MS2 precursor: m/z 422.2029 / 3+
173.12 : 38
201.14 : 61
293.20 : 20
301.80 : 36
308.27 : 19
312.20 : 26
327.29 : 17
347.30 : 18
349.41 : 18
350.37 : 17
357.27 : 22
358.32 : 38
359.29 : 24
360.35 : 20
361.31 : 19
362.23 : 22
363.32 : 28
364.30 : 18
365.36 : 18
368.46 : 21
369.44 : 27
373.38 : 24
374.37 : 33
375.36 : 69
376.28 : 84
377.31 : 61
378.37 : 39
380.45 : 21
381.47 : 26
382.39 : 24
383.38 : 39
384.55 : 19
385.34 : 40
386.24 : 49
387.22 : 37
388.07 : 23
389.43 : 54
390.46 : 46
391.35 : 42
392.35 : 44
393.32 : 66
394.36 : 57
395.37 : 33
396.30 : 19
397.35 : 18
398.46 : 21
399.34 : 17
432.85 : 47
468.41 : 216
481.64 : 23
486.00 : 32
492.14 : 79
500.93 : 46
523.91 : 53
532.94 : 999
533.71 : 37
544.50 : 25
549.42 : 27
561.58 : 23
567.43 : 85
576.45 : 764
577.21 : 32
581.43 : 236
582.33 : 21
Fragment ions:
201.14	b_2
376.28	y_3-NH3
468.41	y_8++
532.94	y_9++
567.43	y_10-H2O++
576.45	y_10++
Sequences that fit:
#1 LSEADREAM[+15.9949]AR [very high]
Formula: C49H85N17O20S | Calculated monoisotopic mass: 1263.5877 Da | Error: -0.7 ppm | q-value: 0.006 | Precursor neutral mass: 1263.587 Da

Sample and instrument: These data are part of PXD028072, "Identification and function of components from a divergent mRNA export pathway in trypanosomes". The analysed material came from Trypanosoma cruzi Dm28c. Sample details: strain: Dm28c; treatment: pull-down bait TcSub2. The proteins underwent trypsin digestion. Instrument of acquisition: LTQ Orbitrap XL ETD. Expect fragment mass errors of up to 0.5 m/z.